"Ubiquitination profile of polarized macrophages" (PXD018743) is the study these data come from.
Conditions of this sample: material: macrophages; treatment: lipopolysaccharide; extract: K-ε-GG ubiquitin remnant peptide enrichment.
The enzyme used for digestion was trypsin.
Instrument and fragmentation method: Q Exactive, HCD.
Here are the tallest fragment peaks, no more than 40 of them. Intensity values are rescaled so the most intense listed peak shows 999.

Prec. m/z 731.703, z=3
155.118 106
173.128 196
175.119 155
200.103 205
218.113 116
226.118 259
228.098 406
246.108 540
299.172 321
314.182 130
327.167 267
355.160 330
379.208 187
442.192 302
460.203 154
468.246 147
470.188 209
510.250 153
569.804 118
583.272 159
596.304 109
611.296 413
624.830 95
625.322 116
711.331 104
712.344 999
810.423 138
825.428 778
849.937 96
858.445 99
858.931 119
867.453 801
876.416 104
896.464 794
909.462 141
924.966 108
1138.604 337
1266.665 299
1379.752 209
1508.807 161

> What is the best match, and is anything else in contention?
SGTVDPQELQK[GG]ALTTMGFR
Reliability: 99%

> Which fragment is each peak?
- 175.119: y1+
- 379.208: y3+
- 510.250: y4+
- 611.296: y5+
- 712.344: y6+
- 825.428: y7+
- 896.464: y8+
- 1138.604: y9+
- 569.804: y9++
- 1266.665: y10+
- 1379.752: y11+
- 867.453: y14++
- 924.966: y15++
- 246.108: b3+
- 460.203: b5+
- 624.830: y10-H2O++
- 625.322: y10-NH3++
- 858.445: y14-H2O++
- 228.098: b3-H2O+
- 327.167: b4-H2O+
- 442.192: b5-H2O+
- 218.113: a3+
- 226.118: int. PQ
- 314.182: int. K[GG]A
- 355.160: int. PQE
- 468.246: int. PQEL
- 470.188: int. DPQE
- 596.304: int. PQELQ

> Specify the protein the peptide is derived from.
Sorcin (Sri, Q6P069), residues 117 to 135.

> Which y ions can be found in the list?
y1, y3, y4, y5, y6, y7, y8, y9, y10, y11, y14 and y15.